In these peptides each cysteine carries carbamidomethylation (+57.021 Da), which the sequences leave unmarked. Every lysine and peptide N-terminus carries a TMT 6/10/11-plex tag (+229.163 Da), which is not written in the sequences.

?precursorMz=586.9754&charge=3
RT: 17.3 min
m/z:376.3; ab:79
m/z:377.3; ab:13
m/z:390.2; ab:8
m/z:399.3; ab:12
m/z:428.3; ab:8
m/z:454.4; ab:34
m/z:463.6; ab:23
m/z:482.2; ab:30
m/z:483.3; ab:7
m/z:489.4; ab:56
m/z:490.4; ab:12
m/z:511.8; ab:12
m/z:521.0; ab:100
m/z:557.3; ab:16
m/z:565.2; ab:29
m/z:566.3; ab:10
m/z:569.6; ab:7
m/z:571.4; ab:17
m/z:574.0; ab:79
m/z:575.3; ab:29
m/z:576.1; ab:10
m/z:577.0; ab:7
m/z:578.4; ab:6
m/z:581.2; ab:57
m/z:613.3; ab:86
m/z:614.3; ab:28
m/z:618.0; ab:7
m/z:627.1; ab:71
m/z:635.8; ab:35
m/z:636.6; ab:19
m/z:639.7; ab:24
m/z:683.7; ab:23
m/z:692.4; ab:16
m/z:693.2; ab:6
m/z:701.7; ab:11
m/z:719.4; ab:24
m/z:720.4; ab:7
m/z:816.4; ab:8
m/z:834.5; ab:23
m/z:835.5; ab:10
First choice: DHMPSQDETLK
Estimated probability: 0.98
Error: +1.1 ppm; Bonds covered: 7 of 10; Organism: Mus musculus; Observed mass: 1757.904 Da
Assigned peaks: y_1+ = 376.3 | y_2+ = 489.4 | y_4+ = 719.4 | y_5+ = 834.5 | y_8++ = 574.0 | y_9++ = 639.7 | b_2+ = 482.2 | b_3+ = 613.3 | b_5++ = 399.3 | b_6++ = 463.6 | b_7++ = 521.0 | b_9++ = 635.8 | y_5-H2O+ = 816.4 | b_5-H2O++ = 390.2 | b_7-H2O++ = 511.8 | a_2+ or b_6-H2O++ = 454.4 | b_10++ or b_4-H2O+ = 692.4 | precursor-H2O+++ = 581.2 | y_1+ isotope = 377.3 | b_2+ isotope = 483.3 | y_2+ isotope = 490.4 | b_3+ isotope = 614.3 | y_4+ isotope = 720.4 | y_5+ isotope = 835.5

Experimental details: Species listed for the study: Homo sapiens and Mus musculus. Conditions of this sample: material: sorted blood reticulocytes; method: TMT multiplexed, SPS-MS3 with FAIMS; fraction: BPRP fraction 07. Protein digestion was performed with trypsin. Acquired with CID fragmentation. Expect fragment mass errors of up to 0.5 m/z.